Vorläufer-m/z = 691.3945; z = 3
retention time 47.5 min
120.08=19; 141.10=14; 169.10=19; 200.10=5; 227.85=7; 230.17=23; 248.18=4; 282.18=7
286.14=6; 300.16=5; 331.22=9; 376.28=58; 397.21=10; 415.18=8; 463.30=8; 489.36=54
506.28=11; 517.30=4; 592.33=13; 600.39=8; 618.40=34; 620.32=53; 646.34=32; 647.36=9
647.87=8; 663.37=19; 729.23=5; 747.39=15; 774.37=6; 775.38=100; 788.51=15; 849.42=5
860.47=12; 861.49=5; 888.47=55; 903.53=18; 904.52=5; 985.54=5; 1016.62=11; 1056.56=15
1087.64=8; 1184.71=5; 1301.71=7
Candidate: (tmt)-TWEEIPALDK(ac)ELK(tmt)
Reliability: fairly confident, 90%
Elemental formula: C90[13C]8H156N18[15N]2O28 | Monoisotopic mass: 2071.1607 Da | Precursor error: +0.5 ppm | Share of listed intensity explained: 73% | Bond coverage: 11 of 12 | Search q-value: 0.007 | From protein: Maltose/maltodextrin-binding periplasmic protein (malE, P0AEX9) | Taxon: Escherichia coli | Residues the ladder does not order: P6-A7
Peak identities: b4 at 775.38, y1 at 376.28, b5 at 888.47, y2 at 489.36, y3 at 618.40, b3 at 646.34, intact tag at 230.17, int PA at 169.10, y5 at 903.53, y4 at 788.51, b7 at 1056.56, a4 at 747.39, int PA-CO at 141.10, a5 at 860.47, y6 at 1016.62, int PALD at 397.21, b1 at 331.22, y3-H2O at 600.39, int DK(ac)E at 415.18, int IPA at 282.18, int DK(ac) at 286.14, int K(ac)E at 300.16, y8 at 1184.71, b2 at 517.30

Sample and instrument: This one is from Homo sapiens. Vitreous lysed with protease and phosphatase inhibitors, acetone-precipitated, trypsin-digested, TMT-labelled, high-pH RP fractionated into 9 fractions, IMAC phosphopeptide enrichment; nanoLC-MS/MS on Orbitrap Exploris 480 with FAIMS, DDA HCD. The proteins underwent trypsin digestion. Run on Orbitrap Exploris 480, fragmented with HCD.